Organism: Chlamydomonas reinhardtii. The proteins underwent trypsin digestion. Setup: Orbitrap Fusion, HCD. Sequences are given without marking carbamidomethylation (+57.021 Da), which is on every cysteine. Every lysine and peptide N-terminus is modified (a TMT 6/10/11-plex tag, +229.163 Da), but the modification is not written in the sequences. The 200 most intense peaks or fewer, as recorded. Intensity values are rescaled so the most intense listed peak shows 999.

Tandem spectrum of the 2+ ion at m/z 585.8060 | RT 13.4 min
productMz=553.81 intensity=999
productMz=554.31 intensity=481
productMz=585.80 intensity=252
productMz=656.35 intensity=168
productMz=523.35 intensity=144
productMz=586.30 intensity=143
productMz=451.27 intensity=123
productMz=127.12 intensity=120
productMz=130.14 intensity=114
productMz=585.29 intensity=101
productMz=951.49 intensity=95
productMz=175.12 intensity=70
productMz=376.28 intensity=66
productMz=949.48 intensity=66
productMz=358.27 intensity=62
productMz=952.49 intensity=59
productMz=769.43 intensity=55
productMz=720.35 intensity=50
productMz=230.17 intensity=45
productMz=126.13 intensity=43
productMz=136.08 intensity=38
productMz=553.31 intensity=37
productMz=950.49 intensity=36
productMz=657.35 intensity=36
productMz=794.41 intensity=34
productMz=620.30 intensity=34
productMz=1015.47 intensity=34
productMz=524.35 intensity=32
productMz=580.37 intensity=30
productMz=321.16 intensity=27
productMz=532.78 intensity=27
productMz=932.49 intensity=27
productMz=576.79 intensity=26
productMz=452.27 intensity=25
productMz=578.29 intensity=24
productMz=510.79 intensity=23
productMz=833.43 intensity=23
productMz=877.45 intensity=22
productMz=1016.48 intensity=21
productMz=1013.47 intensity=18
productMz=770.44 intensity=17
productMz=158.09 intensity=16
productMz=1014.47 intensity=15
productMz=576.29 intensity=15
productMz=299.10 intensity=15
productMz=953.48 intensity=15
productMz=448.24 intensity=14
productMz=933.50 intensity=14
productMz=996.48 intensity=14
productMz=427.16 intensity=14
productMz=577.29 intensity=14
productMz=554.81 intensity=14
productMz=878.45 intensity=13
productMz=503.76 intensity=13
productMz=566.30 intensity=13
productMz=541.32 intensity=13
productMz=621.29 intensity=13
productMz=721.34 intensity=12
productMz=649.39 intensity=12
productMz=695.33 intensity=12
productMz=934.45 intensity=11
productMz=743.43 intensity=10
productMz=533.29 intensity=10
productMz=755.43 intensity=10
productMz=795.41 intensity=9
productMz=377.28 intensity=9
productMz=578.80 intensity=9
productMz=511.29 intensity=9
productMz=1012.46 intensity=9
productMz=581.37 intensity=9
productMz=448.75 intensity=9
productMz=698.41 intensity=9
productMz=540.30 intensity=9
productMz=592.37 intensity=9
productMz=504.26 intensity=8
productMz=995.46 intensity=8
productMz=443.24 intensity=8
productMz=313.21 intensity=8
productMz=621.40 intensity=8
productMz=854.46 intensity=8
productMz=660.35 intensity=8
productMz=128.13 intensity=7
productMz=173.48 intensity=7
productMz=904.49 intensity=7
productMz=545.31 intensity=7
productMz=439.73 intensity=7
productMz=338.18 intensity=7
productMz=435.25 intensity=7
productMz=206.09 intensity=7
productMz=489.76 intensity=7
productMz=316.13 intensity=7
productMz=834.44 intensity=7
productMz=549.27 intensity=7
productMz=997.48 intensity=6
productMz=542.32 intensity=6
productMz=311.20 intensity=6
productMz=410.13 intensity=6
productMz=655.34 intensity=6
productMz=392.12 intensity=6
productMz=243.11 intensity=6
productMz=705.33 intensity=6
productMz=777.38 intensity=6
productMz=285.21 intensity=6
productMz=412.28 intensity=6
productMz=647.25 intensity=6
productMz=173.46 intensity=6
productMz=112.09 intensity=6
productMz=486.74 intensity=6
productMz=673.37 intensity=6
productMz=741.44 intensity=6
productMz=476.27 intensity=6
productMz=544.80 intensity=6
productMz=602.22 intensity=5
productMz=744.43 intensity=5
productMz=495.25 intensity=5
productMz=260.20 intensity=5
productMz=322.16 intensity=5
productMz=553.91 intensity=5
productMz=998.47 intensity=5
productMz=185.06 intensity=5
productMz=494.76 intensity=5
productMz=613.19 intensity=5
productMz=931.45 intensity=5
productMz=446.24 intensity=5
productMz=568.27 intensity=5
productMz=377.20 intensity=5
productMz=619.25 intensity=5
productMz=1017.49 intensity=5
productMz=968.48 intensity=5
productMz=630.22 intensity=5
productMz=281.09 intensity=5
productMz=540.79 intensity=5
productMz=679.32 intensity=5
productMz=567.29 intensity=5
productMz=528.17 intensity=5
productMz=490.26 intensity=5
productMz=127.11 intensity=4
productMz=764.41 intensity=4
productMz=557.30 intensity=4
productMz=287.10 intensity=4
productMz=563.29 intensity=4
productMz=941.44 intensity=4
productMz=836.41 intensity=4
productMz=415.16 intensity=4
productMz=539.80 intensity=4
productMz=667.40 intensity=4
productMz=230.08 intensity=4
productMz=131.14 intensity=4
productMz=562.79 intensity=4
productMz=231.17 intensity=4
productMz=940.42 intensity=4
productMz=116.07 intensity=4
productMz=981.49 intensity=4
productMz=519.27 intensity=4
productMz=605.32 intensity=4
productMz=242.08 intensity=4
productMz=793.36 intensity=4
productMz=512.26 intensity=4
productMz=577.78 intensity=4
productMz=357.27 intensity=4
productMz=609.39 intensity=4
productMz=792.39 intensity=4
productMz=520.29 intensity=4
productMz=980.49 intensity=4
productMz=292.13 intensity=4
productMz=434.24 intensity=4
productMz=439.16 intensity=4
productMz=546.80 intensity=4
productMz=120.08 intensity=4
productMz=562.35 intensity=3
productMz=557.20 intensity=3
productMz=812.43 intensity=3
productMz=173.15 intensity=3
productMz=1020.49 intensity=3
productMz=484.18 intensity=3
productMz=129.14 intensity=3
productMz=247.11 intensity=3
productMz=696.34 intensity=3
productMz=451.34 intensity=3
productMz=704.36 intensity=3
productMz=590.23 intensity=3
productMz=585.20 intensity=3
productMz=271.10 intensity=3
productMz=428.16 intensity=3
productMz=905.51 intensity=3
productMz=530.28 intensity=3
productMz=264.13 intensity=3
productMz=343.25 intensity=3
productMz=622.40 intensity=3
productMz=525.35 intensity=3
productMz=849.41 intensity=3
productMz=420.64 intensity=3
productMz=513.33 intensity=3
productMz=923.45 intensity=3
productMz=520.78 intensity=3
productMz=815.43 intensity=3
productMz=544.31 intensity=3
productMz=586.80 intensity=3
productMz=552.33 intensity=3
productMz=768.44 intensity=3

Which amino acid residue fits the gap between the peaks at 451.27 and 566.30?
The gap amounts to 115.03; the matching residue is aspartate (D) at residue mass 115.03.

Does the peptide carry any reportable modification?
Yes (oxidation on M1).

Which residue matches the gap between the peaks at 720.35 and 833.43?
Between the peaks lies a gap of 113.08, matching leucine or isoleucine (L/I), for which the residue mass is 113.08.

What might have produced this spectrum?
M(ox)VEDIYR (prob. 0.99)

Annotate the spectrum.
112.09 = imm(R-NH3) | 126.13 = reporter ion | 127.12 = reporter ion | 128.13 = reporter ion | 129.14 = reporter ion | 130.14 = reporter ion | 131.14 = reporter ion | 136.08 = imm(Y) | 158.09 = y1-NH3 | 175.12 = y1 | 230.17 = tag ion | 231.17 = tag ion isotope | 321.16 = y2-NH3 | 322.16 = y2-NH3 isotope | 338.18 = y2 | 377.20 = b1 | 412.28 = b2-CH4SO | 434.24 = y3-NH3 | 451.27 = y3 | 452.27 = y3 isotope | 541.32 = b3-CH4SO | 542.32 = b3-CH4SO isotope | 549.27 = y4-NH3 | 553.81 = p-CH4SO++ | 554.31 = p-CH4SO++ isotope | 554.81 = p-CH4SO++ 2nd isotope | 566.30 = y4 | 585.80 = p++ | 586.30 = p++ isotope | 605.32 = b3 | 656.35 = b4-CH4SO | 657.35 = b4-CH4SO isotope | 695.33 = y5 | 696.34 = y5 isotope | 720.35 = b4 | 721.34 = b4 isotope | 769.43 = b5-CH4SO | 770.44 = b5-CH4SO isotope | 777.38 = y6-NH3 | 794.41 = y6 | 795.41 = y6 isotope | 815.43 = b5-H2O | 833.43 = b5 | 834.44 = b5 isotope | 932.49 = b6-CH4SO | 933.50 = b6-CH4SO isotope | 996.48 = b6

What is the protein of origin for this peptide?
Uncharacterized protein (CHLRE_08g362650v5, A0A2K3DGM1), residues 1365 to 1371; the same sequence is also encoded elsewhere (other genes: 1).

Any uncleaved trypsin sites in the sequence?
Missed cleavages: none.

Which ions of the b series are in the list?
b1, b3, b4, b5 and b6.

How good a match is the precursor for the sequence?
With a calculated m/z of 585.8050, the error comes to +1.8 ppm.